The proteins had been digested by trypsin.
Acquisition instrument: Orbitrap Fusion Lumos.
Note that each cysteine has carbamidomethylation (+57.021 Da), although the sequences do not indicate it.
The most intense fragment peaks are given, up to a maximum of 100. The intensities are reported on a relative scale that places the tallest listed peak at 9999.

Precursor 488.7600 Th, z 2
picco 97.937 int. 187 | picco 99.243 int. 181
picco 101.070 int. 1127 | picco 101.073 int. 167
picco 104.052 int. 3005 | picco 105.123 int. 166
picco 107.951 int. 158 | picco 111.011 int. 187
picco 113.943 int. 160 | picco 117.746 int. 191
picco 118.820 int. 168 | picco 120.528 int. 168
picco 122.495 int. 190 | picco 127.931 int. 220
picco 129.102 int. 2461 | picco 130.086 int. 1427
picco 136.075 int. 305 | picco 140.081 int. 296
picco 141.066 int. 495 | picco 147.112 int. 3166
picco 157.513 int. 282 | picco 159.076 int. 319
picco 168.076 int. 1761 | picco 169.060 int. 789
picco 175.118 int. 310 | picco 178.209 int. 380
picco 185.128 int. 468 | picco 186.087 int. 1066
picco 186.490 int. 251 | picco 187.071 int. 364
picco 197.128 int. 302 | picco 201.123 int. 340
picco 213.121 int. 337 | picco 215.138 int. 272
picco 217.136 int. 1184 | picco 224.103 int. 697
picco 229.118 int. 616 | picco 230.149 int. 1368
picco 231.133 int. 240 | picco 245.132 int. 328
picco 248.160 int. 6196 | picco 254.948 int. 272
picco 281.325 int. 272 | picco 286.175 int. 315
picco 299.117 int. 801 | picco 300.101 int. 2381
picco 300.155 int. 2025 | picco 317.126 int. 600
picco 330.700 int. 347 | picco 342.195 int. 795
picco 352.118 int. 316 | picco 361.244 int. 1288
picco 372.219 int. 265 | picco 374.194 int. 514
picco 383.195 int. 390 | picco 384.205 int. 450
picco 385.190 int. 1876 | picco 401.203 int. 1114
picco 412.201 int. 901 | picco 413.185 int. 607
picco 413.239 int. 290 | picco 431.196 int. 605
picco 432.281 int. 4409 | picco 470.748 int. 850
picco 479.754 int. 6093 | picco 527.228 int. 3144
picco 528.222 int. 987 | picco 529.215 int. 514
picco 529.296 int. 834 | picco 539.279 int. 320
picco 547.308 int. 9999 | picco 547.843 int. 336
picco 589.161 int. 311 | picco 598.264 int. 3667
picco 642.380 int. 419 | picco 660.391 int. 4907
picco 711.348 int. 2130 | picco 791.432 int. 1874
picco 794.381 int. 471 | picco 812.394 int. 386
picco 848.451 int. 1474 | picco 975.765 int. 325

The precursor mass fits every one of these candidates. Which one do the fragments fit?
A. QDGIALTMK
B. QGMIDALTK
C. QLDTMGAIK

Answer: B, QGMIDALTK. Matching b and y ions: 2 for A, 11 for B and 2 for C.

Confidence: confident, 99%
Peak labels: y1 +K = 147.112; y2 +T = 248.160; y3 +L = 361.244; y4 +A = 432.281; y5 +D = 547.308; y6 +I = 660.391; y6²⁺ = 330.700; y7 +M = 791.432; y8 +G = 848.451; b2 +QG = 186.087; b3 +M = 317.126; y1-H2O = 129.102; y1-NH3 = 130.086; y2-H2O = 230.149; y2-NH3 = 231.133; y5-H2O = 529.296; y6-H2O = 642.380; b2-H2O = 168.076; b2-NH3 = 169.060; b3-H2O = 299.117; b3-NH3 = 300.101; b4-H2O = 412.201; b4-NH3 = 413.185; b5-H2O = 527.228; b6-H2O = 598.264; b7-H2O = 711.348; b8-H2O = 812.394; a1 = 101.070; parent-H2O²⁺ = 479.754; int DA-CO = 159.076; int AL = 185.128; int DA = 187.071; int LT-H2O = 197.128; int ID-CO = 201.123; int LT = 215.138; int MI-CO = 217.136; int ID = 229.118; int MI = 245.132; int ALT = 286.175; int IDA = 300.155; int DALT = 401.203; int IDAL = 413.239; int MIDA = 431.196; imm M = 104.052